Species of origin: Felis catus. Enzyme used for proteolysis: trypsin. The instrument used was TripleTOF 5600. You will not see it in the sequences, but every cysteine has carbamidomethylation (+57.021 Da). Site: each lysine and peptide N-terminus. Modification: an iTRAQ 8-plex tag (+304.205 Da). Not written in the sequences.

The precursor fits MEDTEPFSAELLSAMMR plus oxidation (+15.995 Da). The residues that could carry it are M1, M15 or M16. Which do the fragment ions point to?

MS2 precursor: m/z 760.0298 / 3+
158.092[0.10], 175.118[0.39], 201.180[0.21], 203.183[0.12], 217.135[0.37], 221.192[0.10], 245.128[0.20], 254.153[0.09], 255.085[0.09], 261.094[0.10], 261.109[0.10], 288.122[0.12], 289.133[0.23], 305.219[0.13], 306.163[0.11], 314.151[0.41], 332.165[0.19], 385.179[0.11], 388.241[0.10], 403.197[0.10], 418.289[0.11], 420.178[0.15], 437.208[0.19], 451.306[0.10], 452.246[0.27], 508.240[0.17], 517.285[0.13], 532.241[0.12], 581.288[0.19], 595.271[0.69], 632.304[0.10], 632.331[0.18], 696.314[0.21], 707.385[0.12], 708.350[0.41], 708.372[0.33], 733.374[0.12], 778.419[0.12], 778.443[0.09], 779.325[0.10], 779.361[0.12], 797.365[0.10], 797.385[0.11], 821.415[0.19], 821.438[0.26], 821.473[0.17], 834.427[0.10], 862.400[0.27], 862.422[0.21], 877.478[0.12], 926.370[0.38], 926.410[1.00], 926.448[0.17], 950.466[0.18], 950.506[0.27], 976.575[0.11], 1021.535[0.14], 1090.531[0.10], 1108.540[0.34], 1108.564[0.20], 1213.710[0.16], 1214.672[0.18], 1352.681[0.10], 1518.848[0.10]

Take y5 at 595.271, y6 at 708.350 and b5 at 926.410: this evidence fits M1 and not M15. M1 accounts for y5 at 595.271, y6 at 708.350 and b5 at 926.410, which M16 cannot do. With the modification at M1, the peptide reads M(ox)EDTEPFSAELLSAMMR.

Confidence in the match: 0.99
Assignments:
175.12,y1
306.16,y2
437.21,y3
508.24,y4
595.27,y5
708.35,y6
821.44,y7
950.47,y8
1021.54,y9
1108.54,y10
1352.68,y12
452.25,b1
581.29,b2
696.31,b3
797.37,b4
926.41,b5
158.09,y1-NH3
289.13,y2-NH3
420.18,y3-NH3
1090.53,y10-H2O
779.36,b4-H2O
217.14,int(PF-CO)
245.13,int(PF)
403.20,int(PFSA)
532.24,int(PFSAE)